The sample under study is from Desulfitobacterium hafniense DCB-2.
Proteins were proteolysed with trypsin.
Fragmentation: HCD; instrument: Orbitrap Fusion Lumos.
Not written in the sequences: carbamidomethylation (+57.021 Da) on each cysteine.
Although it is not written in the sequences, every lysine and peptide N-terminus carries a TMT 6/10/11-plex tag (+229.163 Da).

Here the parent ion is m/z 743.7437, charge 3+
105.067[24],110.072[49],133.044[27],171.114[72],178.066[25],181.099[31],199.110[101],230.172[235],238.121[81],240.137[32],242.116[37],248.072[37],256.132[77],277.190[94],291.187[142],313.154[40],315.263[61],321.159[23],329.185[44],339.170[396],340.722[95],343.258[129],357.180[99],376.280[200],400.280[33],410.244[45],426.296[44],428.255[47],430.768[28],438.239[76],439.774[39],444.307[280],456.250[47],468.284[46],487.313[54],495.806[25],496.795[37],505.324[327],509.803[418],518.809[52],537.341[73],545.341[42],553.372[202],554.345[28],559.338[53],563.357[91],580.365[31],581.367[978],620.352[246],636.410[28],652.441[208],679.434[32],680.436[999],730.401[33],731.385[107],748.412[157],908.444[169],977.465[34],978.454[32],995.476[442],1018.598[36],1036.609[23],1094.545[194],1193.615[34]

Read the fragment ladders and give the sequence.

The precursor, m/z 743.7437 with charge state 3+, has neutral mass 2228.209 Da.

From a start of water plus a proton (19.018), the y ions read from the C-terminal end:
y1 376.280: +357.262 = K(+229.16)
y2 505.324: +129.044 = E
y3 620.352: +115.028 = D
y4 748.412: +128.060 = Q
y5 908.444: +160.032 = C(+57.02)
y6 995.476: +87.032 = S
y7 1094.545: +99.069 = V
y8 1193.615: +99.070 = V
From the last y ion to the intact peptide (MH+): 1035.60 = a gap (residues unknown)

b series | from N-terminus | start H+ (1.007):
b1 343.258: +342.251 = L/I with the terminal +229.16
b2 444.307: +101.049 = T
b3 581.367: +137.060 = H
b4 680.436: +99.069 = V
b? 1036.609: +356.173 = a gap (residues unknown)

That gives LTHV[356.173]VVSCQDEK; these steps do not settle the rest. Read L as L or I.

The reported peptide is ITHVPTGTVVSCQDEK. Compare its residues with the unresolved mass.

Gap 356.173 -> PTGT (356.170)
Peptide mass: 2228.188 Da (calculated).

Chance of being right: 99%
Fragment assignments: y1 = 376.28, y2 = 505.32, y3 = 620.35, y4 = 748.41, y5 = 908.44, y6 = 995.48, y7 = 1094.55, y8 = 1193.62, b1 = 343.26, b2 = 444.31, b3 = 581.37, b3^2 = 291.19, b4 = 680.44, b4^2 = 340.72, b6^2 = 439.77, b7^2 = 468.28, b8 = 1036.61, b8^2 = 518.81, y2-18 = 487.31, y4-18 = 730.40, y4-17 = 731.39, y6-18 = 977.47, y6-17 = 978.45, b2-18 = 426.30, b3-18 = 563.36, b6-18^2 = 430.77, b8-18 = 1018.60, b8-18^2 = 509.80, b9-18^2 = 559.34, a1 = 315.26, a3 = 553.37, a4 = 652.44, int(PT-28) = 171.11, int(PT-18) = 181.10, int(PT) = 199.11, int(PTG-18) = 238.12, int(SC) = 248.07, int(PTG) = 256.13, int(PTGT) = 357.18, int(PTGTV) = 456.25, Imm-H = 110.07, Imm-C(cam) = 133.04, cleaved tag = 230.17